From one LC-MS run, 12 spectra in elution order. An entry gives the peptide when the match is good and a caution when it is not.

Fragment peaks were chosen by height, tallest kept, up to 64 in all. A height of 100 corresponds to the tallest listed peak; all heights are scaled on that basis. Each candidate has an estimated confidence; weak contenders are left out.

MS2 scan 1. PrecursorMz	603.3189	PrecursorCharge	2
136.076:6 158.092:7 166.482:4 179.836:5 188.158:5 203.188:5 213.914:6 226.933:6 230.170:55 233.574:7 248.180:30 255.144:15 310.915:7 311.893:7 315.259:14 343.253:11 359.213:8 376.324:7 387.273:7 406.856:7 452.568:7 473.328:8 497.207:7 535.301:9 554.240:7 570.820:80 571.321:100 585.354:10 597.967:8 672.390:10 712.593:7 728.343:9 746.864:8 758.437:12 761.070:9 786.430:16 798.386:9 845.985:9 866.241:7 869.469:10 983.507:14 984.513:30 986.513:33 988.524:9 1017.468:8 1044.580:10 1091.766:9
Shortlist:
- (+229.16)-IQNSNM(+15.99)PR as its M+1 isotope: low
Neutral mass: 1204.623 Da (M+1 peak)
Marked peaks: 571.321: precursor-CH4SO^2 iso1 | 570.820: precursor-CH4SO^2 | 230.170: cleaved tag | 786.430: b5 | 255.144: y2-NH3 | 315.259: a1 | 758.437: a5 | 343.253: b1 | 869.469: b6-CH4SO | 585.354: b3 | 672.390: b4 | 798.386: y7-CH4SO | 158.092: y1-NH3

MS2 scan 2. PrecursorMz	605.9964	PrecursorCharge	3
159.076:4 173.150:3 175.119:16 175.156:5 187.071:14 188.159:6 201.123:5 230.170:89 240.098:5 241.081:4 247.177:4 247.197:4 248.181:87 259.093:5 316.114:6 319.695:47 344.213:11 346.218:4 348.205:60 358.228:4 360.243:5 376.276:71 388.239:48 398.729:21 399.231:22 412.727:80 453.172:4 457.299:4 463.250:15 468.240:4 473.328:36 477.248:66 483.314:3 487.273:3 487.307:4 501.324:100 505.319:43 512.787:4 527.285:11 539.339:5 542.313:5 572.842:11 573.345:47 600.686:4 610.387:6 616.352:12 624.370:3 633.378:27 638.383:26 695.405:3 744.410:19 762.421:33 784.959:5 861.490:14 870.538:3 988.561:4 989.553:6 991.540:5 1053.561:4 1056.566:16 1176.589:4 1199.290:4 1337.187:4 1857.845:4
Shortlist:
- (+229.16)-GTIHGEEVEQEK(+229.16) as its M+2 isotope: high
Explained intensity: 70% | Bond coverage: 10 of 11 | Neutral mass: 1814.967 Da (M+2 peak)
Marked peaks: 501.324: b3 | 230.170: cleaved tag | 412.727: b6^2 | 376.276: y1 | 477.248: b7^2 | 348.205: b5^2 | 388.239: b2 | 319.695: b4^2 | 505.319: y2 | 473.328: a3 | 762.421: y4 | 633.378: y3 | 638.383: b4 | 744.410: y4-H2O | 187.071: internal-GE | 861.490: y5 | 616.352: y3-NH3 | 316.114: internal-GEE | 610.387: a4 | 360.243: a2 | 259.093: internal-EE | 487.307: y2-H2O | 1176.589: y8 | 468.240: b7-H2O^2 | 241.081: internal-EE-H2O | 453.172: internal-HGEE | 159.076: internal-GE-CO | 695.405: b5 | 483.314: b3-H2O

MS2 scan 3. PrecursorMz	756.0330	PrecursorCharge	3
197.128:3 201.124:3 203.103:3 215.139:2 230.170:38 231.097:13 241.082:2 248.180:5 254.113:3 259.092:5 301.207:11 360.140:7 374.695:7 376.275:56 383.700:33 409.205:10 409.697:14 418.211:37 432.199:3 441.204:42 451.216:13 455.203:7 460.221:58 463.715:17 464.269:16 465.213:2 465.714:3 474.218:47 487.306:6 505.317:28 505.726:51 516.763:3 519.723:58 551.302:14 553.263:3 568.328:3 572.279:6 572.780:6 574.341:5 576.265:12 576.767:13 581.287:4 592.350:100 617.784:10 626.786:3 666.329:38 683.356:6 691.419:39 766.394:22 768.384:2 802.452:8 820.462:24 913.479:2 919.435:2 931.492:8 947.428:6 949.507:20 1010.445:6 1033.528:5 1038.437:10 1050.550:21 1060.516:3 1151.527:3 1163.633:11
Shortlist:
- (+229.16)-AYSDM(+15.99)C(+57.02)ELTEEVSEK(+229.16) as its M+1 isotope: fairly high
Explained intensity: 49% | Bond coverage: 12 of 14 | Protein: Regulator of microtubule dynamics protein 3 (RMDN3, Q96TC7) | Neutral mass: 2265.077 Da (M+1 peak)
Marked peaks: 592.350: y3 | 376.275: y1 | 691.419: y4 | 666.329: b4 | 230.170: cleaved tag | 505.317: y2 | 820.462: y5 | 1050.550: y7 | 949.507: y6 | 464.269: b2 | 551.302: b3 | 231.097: internal-TE | 301.207: b1 | 1163.633: y8 | 1038.437: b7-CH4SO | 802.452: y5-H2O | 931.492: y6-H2O | 360.140: internal-TEE | 487.306: y2-H2O | 259.092: internal-EE | 1033.528: y7-NH3 | 574.341: y3-H2O | 1151.527: b8-CH4SO | 197.128: internal-LT-H2O | 203.103: internal-TE-CO | 241.082: internal-EE-H2O | 215.139: internal-LT

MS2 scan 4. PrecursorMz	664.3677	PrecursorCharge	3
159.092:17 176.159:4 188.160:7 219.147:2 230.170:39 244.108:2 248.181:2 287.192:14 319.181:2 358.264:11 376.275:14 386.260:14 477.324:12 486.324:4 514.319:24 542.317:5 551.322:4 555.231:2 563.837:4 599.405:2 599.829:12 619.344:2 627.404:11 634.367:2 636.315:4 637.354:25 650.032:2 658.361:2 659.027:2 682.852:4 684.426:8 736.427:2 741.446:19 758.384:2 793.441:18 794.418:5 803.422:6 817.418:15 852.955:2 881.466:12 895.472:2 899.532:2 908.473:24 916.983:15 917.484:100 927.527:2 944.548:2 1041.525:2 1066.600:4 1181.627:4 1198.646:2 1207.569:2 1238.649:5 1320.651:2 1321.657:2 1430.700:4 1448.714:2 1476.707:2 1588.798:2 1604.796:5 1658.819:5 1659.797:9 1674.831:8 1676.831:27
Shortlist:
- (+229.16)-GVQLGGWRDGVC(+57.02)TK(+229.16): high
Explained intensity: 56% | Bond coverage: 13 of 13 | Protein: Mucin-5AC (MUC5AC, P98088) | Neutral mass: 1990.081 Da
Marked peaks: 230.170: cleaved tag | 637.354: y3 | 908.473: y6 | 514.319: b3 | 741.446: b6 | 793.441: y5 | 159.092: imm. W | 287.192: b1 | 376.275: y1 | 386.260: b2 | 477.324: y2 | 599.829: b9^2 | 358.264: a2 | 627.404: b4 | 684.426: b5 | 803.422: y12^2 | 542.317: b8^2 | 794.418: y12-H2O^2 | 1238.649: b10-NH3 | 682.852: y10^2 | 1181.627: b9-NH3 | 1066.600: b8-NH3 | 486.324: a3 | 927.527: b7 | 319.181: y3^2 | 1198.646: b9 | 899.532: a7 | 658.361: precursor-H2O^3 | 599.405: a4 | 619.344: y3-H2O | 1588.798: y12-NH3 | 736.427: y4 | 244.108: internal-GW | 852.955: y13^2

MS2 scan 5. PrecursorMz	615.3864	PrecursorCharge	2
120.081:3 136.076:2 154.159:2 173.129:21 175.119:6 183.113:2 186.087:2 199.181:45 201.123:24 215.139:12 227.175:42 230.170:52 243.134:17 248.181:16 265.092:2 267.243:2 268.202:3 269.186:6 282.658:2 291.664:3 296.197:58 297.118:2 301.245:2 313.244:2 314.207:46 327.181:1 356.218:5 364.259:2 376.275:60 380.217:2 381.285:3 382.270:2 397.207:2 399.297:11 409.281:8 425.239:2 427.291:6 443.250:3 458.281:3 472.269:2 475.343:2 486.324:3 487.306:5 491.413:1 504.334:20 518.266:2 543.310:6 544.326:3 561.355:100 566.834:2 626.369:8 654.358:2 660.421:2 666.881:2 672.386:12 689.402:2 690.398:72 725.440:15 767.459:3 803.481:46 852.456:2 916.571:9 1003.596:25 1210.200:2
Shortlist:
- ILSLLEGQK(+229.16): high
Explained intensity: 86% | Bond coverage: 7 of 8 | Protein: Aldehyde dehydrogenase family 3 member A2 (ALDH3A2, P51648) | Neutral mass: 1228.758 Da
Marked peaks: 561.355: y3 | 690.398: y4 | 376.275: y1 | 296.197: b3-H2O | 230.170: cleaved tag | 803.481: y5 | 314.207: b3 | 199.181: a2 | 227.175: b2 | 1003.596: y7 | 201.123: internal-LS | 173.129: internal-LS-CO | 504.334: y2 | 243.134: internal-LE | 672.386: y4-H2O | 215.139: internal-LE-CO | 399.297: a4 | 916.571: y6 | 409.281: b4-H2O | 427.291: b4 | 487.306: y2-NH3 | 356.218: internal-LLE | 544.326: y3-NH3 | 486.324: y2-H2O | 443.250: internal-SLLE | 186.087: internal-GQ | 183.113: internal-LS-H2O

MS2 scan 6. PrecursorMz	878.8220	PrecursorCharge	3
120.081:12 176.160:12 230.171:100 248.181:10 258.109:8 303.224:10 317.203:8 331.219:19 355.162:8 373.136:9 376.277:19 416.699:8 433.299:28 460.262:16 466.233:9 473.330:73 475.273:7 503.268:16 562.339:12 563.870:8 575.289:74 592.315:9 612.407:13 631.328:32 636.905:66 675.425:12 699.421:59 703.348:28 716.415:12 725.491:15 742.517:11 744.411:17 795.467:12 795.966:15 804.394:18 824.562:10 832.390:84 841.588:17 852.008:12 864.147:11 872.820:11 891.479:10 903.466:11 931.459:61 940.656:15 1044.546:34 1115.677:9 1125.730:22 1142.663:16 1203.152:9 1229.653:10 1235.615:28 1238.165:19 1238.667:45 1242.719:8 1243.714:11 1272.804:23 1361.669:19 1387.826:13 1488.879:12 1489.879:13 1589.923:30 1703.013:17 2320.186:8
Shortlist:
- (+229.16)-TEDQEVITTDFGQVVLRPK(+229.16) as its M+1 isotope: high
Explained intensity: 67% | Bond coverage: 16 of 18 | Protein: Sickle tail protein homolog (KIAA1217, Q5T5P2) | Neutral mass: 2633.444 Da (M+1 peak)
Marked peaks: 230.171: cleaved tag | 832.390: b5 | 575.289: b3 | 473.330: y2 | 636.905: y9^2 | 931.459: b6 | 1044.546: b7 | 1589.923: y12 | 703.348: b4 | 1272.804: y9 | 1125.730: y8 | 331.219: b1 | 1361.669: b10 | 376.277: y1 | 804.394: a5 | 841.588: y5 | 1703.013: y13 | 460.262: b2 | 725.491: y4-NH3 | 940.656: y6 | 795.966: y12^2 iso1 | 1387.826: y10 | 612.407: y3-NH3 | 1489.879: y11 iso1 | 120.081: imm. F | 795.467: y12^2 | 852.008: y13^2 | 1488.879: y11 | 742.517: y4 | 903.466: a6 | 872.820: precursor-NH3^3 | 303.224: a1 | 824.562: y5-NH3 | 373.136: internal-EDQ | 258.109: internal-QE

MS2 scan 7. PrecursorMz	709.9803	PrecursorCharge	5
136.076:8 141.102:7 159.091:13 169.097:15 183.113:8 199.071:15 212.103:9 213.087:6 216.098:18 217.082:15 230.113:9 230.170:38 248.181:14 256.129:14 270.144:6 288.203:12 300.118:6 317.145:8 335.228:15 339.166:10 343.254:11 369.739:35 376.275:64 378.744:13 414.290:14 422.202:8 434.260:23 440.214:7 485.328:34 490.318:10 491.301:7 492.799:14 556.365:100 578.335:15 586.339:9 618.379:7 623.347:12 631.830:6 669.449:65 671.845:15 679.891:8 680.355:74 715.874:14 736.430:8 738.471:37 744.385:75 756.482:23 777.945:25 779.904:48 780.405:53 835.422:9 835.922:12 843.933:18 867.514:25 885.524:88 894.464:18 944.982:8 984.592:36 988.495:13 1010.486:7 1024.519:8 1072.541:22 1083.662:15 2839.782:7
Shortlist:
- (+229.16)-LAAAISEVVSQTPASTTQAGAPPRDTSQSDK(+229.16) as its M+3 isotope: fairly high
Explained intensity: 78% | Bond coverage: 22 of 30 | Protein: Calpastatin (CAST, P20810) | Neutral mass: 3544.865 Da (M+3 peak)
Marked peaks: 556.365: b4 | 885.524: b7 | 744.385: y12^2 | 680.355: y10^2 | 669.449: b5 | 376.275: y1 | 780.405: y13^2 iso1 | 779.904: y13^2 | 230.170: cleaved tag | 738.471: b6-H2O | 984.592: b8 | 485.328: b3 | 867.514: b7-H2O | 756.482: b6 | 1072.541: y19^2 | 843.933: y14^2 | 894.464: y6 | 216.098: internal-SQ | 199.071: internal-SE-H2O | 217.082: internal-SE | 1083.662: b9 | 671.845: y10-NH3^2 | 578.335: y3 | 169.097: internal-PA | 715.874: y11^2 | 256.129: internal-PAS | 414.290: b2 | 988.495: y17^2 | 835.922: y14-NH3^2 iso1 | 343.254: b1 | 230.113: internal-QT | 835.422: y14-NH3^2 | 212.103: internal-QT-H2O | 944.982: y16^2 | 317.145: internal-SQT | 141.102: internal-PA-CO | 491.301: y2 | 631.830: y9^2 | 270.144: internal-TPA

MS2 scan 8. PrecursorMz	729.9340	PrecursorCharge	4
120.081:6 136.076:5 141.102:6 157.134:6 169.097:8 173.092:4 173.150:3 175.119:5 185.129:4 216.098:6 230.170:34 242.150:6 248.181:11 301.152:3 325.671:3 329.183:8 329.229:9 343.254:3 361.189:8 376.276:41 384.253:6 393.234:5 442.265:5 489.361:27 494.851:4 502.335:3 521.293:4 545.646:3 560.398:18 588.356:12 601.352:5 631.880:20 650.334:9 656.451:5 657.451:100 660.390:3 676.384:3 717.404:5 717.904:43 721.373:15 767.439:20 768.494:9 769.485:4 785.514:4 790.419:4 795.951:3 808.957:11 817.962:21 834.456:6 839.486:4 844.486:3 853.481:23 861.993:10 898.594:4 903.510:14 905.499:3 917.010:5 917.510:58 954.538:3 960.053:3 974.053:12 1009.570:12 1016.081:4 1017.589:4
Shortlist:
- (+229.16)-YQEALAK(+229.16)GDVTAQIALQPALK(+229.16) as its M+1 isotope: high
Explained intensity: 76% | Bond coverage: 20 of 20 | Protein: Superoxide dismutase [Mn], mitochondrial (SOD2, P04179) | Neutral mass: 2915.707 Da (M+1 peak)
Marked peaks: 657.451: y4 | 917.510: b13^2 | 717.904: b9^2 | 376.276: y1 | 230.170: cleaved tag | 489.361: y2 | 853.481: b12^2 | 817.962: b11^2 | 631.880: b7^2 | 767.439: b10^2 | 560.398: y3 | 721.373: b4 | 1009.570: b15^2 | 974.053: b14^2 | 808.957: b11-H2O^2 | 329.229: y4^2 | 650.334: b3 | 169.097: internal-PA | 157.134: internal-AL-CO | 141.102: internal-PA-CO | 834.456: b5 | 242.150: internal-QI | 601.352: internal-AK(+229.16)GD | 136.076: imm. Y | 393.234: b1 | 785.514: y5 | 185.129: internal-AL | 521.293: b2 | 898.594: y6 | 173.092: internal-TA | 660.390: b8^2 | 905.499: b6 | 301.152: internal-TAQ

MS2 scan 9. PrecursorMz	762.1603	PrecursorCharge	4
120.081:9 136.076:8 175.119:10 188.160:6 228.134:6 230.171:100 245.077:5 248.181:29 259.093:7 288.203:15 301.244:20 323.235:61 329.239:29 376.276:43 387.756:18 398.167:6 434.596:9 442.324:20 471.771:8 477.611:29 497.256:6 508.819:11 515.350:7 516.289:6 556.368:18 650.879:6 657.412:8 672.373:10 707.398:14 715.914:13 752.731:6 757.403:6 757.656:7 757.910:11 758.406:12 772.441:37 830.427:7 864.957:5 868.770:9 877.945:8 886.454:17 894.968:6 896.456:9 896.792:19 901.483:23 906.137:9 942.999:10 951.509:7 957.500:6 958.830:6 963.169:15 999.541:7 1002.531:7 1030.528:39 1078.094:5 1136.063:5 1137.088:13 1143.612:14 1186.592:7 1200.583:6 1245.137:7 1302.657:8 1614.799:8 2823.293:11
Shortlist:
- (+229.16)-VLNTDEELINEDERELEELRK(+229.16) as its M+1 isotope: high
Explained intensity: 76% | Bond coverage: 15 of 20 | Protein: Zinc finger CCCH domain-containing protein 6 (ZC3H6, P61129) | Neutral mass: 3044.612 Da (M+1 peak)
Marked peaks: 230.171: cleaved tag | 323.235: y3^2 | 376.276: y1 | 1030.528: b7 | 772.441: b5 | 329.239: b1 | 477.611: y9^3 | 901.483: b6 | 442.324: b2 | 301.244: a1 | 556.368: b3 | 387.756: y4^2 | 886.454: y12-NH3^2 | 707.398: y9-NH3^2 | 1143.612: b8 | 715.914: y9^2 | 1137.088: y16^2 | 758.406: y16^3 | 508.819: y6^2 | 757.910: precursor-NH3^4 iso1 | 942.999: y13-NH3^2 | 672.373: y14^3 | 434.596: y8^3 | 906.137: y20^3 | 657.412: b4 | 1614.799: b12 | 951.509: y13^2 | 1245.137: y18^2 | 757.656: precursor-NH3^4 | 830.427: y18^3 | 259.093: internal-EE | 1002.531: a7 | 999.541: y14-NH3^2 | 515.350: y2-NH3 | 1200.583: b18^2 | 757.403: precursor-H2O^4 | 228.134: internal-LN | 894.968: y12^2 | 1136.063: b17^2 | 245.077: internal-DE

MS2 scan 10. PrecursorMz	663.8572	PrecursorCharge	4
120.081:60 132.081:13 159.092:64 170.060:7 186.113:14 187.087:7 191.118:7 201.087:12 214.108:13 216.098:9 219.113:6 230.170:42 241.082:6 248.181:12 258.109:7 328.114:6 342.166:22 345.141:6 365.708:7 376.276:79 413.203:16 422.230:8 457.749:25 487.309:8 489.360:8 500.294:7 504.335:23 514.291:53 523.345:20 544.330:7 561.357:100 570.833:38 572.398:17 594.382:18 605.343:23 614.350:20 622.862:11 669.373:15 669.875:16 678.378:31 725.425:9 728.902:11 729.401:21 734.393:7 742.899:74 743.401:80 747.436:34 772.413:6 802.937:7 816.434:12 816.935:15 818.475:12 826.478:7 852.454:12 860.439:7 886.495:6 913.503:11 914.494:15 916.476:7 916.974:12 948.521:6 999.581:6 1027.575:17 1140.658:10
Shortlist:
- (+229.16)-RQEEAALLSQEFAEAWGQK(+229.16) as its M+3 isotope: high
Explained intensity: 77% | Bond coverage: 14 of 18 | Protein: Angiotensin-converting enzyme (ACE, P12821) | Neutral mass: 2651.400 Da (M+3 peak)
Marked peaks: 561.357: y3 | 743.401: b11^2 iso1 | 376.276: y1 | 742.899: b11^2 | 159.092: imm. W | 120.081: imm. F | 514.291: b7^2 | 230.170: cleaved tag | 570.833: b8^2 | 747.436: y4 | 678.378: b10^2 | 457.749: b6^2 | 504.335: y2 | 605.343: b9-H2O^2 | 614.350: b9^2 | 1027.575: b7 | 669.875: b10-H2O^2 iso1 | 816.935: b12^2 iso1 | 914.494: b6 | 669.373: b10-H2O^2 | 201.087: internal-EA | 816.434: b12^2 | 916.974: b14^2 iso1 | 818.475: y5 | 1140.658: b8 | 216.098: internal-SQ | 422.230: b5^2 | 487.309: y2-NH3 | 916.476: b14^2 | 544.330: y3-NH3 | 734.393: b11-NH3^2 | 365.708: y4-NH3^2 | 258.109: internal-QE | 191.118: internal-FA-CO | 999.581: a7 | 772.413: b4 | 345.141: internal-SQE | 219.113: internal-FA | 886.495: a6

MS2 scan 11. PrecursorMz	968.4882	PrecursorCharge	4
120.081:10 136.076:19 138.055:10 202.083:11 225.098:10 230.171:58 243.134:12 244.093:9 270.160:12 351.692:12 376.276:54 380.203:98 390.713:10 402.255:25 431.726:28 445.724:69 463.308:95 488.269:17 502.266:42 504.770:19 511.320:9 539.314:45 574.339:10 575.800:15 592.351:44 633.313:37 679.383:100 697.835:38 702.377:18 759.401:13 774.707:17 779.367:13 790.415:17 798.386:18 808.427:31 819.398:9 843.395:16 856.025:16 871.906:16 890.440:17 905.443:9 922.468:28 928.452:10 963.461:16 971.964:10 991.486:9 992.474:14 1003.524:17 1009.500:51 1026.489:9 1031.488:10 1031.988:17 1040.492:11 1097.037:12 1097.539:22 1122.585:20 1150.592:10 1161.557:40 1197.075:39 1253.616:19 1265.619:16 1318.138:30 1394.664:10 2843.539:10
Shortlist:
- (+229.16)-TAHYGMLFDEYQGLSHLEALEILSNESESK(+229.16) as its M+1 isotope: high
Explained intensity: 91% | Bond coverage: 28 of 29 | Protein: Protein NOXP20 (FAM114A1, Q8IWE2) | Neutral mass: 3869.924 Da (M+1 peak)
Marked peaks: 679.383: y4 | 380.203: b5^2 | 463.308: y2 | 445.724: b6^2 | 230.171: cleaved tag | 376.276: y1 | 1009.500: y7 | 539.314: b3 | 592.351: y3 | 502.266: b7^2 | 1161.557: b18^2 | 1197.075: b19^2 | 697.835: b10^2 | 633.313: b9^2 | 808.427: y5 | 1318.138: b21^2 | 922.468: y6 | 402.255: b2 | 1097.539: b17^2 iso1 | 1122.585: y8 | 136.076: imm. Y | 1253.616: b20^2 | 702.377: b4 | 798.386: b19^3 | 890.440: b6 | 1003.524: b7 | 790.415: y5-H2O | 774.707: b18^3 | 1031.988: b16-NH3^2 | 843.395: b12^2 | 871.906: b13^2 | 1265.619: b9 | 575.800: b8^2 | 992.474: y7-NH3 | 759.401: b5 | 779.367: b11^2 | 1097.037: b17^2 | 270.160: b3^2 | 351.692: b4^2 | 243.134: internal-LE | 1040.492: b16^2 | 202.083: internal-SN | 971.964: b15^2 | 928.452: b14^2 | 225.098: internal-SH | 120.081: imm. F | 1394.664: b10 | 1031.488: b16-H2O^2 | 1150.592: b8 | 574.339: y3-H2O | 905.443: y6-NH3 | 511.320: a3 | 244.093: internal-NE | 991.486: y7-H2O

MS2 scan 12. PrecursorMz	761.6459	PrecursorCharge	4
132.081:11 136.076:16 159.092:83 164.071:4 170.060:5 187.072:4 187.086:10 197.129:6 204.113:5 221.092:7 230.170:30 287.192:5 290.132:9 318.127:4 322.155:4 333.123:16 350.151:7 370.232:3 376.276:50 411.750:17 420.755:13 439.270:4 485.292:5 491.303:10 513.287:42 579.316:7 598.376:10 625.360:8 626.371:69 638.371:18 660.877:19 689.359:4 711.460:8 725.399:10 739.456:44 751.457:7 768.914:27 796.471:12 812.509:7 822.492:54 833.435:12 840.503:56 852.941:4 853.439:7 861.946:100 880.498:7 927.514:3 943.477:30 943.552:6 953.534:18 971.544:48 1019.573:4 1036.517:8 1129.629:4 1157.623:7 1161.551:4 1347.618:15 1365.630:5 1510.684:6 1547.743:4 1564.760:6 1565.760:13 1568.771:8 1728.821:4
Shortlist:
- (+229.16)-GPELLTMW(+15.99)FGESEANVREIFDK(+229.16) as its M+1 isotope: high
Explained intensity: 75% | Bond coverage: 17 of 21 | Protein: Transitional endoplasmic reticulum ATPase (VCP, P55072) | Neutral mass: 3042.554 Da (M+1 peak)
Marked peaks: 861.946: y13^2 | 159.092: imm. W | 626.371: b4 | 840.503: b6 | 822.492: b6-H2O | 376.276: y1 | 971.544: b7 | 739.456: b5 | 513.287: b3 | 230.170: cleaved tag | 768.914: y11^2 | 660.877: y9^2 | 953.534: b7-H2O | 638.371: y3 | 833.435: y12^2 | 725.399: y10^2 | 598.376: a4 | 491.303: y2 | 711.460: a5 | 625.360: y8^2 | 1036.517: y15^2 | 812.509: a6 | 880.498: y5 | 350.151: internal-W(+15.99)F | 853.439: y13-NH3^2 | 751.457: y4 | 943.552: a7 | 287.192: b1 | 485.292: a3 | 1019.573: y6-NH3 | 187.072: internal-GE | 852.941: y13-H2O^2 | 322.155: internal-W(+15.99)F-CO

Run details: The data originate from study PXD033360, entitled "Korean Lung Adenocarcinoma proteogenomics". This one is from Homo sapiens. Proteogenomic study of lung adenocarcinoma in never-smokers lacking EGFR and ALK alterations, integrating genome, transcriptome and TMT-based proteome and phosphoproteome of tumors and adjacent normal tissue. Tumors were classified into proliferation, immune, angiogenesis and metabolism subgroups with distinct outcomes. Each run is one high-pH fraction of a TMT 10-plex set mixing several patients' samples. Sample conditions: material: lung tissue; clinical group: never-smoker lung adenocarcinoma without EGFR or ALK alteration; extract: tryptic peptides, high-pH reversed-phase fraction, global proteome; fraction: 12. Protease: trypsin. Instrument: Q Exactive; fragmentation: HCD.